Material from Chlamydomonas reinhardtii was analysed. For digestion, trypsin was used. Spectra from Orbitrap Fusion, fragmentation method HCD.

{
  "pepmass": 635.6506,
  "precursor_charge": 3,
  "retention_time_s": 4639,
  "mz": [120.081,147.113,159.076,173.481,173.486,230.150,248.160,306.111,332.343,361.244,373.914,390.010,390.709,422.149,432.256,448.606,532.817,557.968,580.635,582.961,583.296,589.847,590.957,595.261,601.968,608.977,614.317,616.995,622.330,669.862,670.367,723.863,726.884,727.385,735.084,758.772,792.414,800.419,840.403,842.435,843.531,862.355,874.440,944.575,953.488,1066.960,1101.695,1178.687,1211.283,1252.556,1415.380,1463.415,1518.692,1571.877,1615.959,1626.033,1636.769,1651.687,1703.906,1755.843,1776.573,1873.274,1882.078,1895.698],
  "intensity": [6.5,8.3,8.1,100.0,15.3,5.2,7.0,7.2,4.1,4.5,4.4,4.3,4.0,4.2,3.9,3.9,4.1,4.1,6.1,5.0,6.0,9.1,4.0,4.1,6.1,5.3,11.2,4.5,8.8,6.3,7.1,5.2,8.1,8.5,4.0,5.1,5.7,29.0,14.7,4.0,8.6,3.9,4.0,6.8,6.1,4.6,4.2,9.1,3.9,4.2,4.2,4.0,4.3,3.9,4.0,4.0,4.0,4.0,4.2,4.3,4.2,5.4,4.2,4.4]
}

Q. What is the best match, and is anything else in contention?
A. {"TGM(+15.99)FNC(+57.02)PHTGVALAALTK": 0.99}

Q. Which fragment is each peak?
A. 147.113 y1 | 248.160 y2 | 361.244 y3 | 843.531 y9 | 944.575 y10 | 1178.687 y12 | 589.847 y12 2+ | 669.862 y13 2+ | 726.884 y14 2+ | 800.419 y15 2+ | 582.961 y16 3+ | 601.968 y17 3+ | 159.076 b2 | 306.111 b3 | 230.150 y2-H2O | 614.317 p-CH4SO 3+ | 422.149 int. FNC(+57.02) | 120.081 imm(F) | 583.296 y16 3+ isotope | 670.367 y13 2+ isotope | 727.385 y14 2+ isotope